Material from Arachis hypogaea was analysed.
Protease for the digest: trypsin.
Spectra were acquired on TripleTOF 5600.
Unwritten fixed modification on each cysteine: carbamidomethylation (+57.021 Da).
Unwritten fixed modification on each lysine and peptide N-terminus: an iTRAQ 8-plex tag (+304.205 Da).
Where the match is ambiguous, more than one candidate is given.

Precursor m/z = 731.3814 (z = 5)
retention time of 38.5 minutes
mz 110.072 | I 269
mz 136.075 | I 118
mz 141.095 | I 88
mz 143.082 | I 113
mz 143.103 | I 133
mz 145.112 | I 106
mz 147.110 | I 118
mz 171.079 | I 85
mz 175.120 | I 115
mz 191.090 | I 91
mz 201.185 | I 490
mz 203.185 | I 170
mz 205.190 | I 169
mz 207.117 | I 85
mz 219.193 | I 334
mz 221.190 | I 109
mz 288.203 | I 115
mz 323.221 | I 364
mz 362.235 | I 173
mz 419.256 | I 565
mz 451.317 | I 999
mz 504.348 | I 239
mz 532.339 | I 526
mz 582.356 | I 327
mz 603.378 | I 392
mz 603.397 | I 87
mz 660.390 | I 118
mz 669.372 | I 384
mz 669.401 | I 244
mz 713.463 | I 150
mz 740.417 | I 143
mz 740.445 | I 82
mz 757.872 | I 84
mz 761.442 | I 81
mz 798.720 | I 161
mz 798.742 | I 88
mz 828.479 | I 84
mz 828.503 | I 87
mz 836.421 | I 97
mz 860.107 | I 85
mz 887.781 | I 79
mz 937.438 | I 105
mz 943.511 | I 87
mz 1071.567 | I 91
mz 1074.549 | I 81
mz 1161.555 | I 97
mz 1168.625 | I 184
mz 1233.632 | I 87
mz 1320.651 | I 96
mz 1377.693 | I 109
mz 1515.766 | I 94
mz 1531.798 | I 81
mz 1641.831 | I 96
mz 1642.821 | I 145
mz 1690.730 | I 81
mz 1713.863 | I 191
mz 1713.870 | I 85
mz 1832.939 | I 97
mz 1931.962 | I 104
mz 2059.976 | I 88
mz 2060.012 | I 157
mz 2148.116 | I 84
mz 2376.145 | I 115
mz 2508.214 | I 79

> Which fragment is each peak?
175.120 [y1], 288.203 [y2], 713.463 [y6], 828.503 [y7], 943.511 [y8], 1071.567 [y9], 1168.625 [y10], 419.256 [b1], 532.339 [b2], 1377.693 [b9], 757.872 [b10++], 1642.821 [b11], 1713.863 [b12], 1931.962 [b14], 2060.012 [b15], 504.348 [a2], 110.072 [H immonium], 136.075 [Y immonium]

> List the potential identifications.
NLGYQDRPEHQAFAQLLQAPQDDAQIIIR
Confidence in the match: 99%
Could also be: n/a

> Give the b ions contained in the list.
b1, b2, b9, b10, b11, b12, b14 and b15.

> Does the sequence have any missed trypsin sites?
No missed cleavages.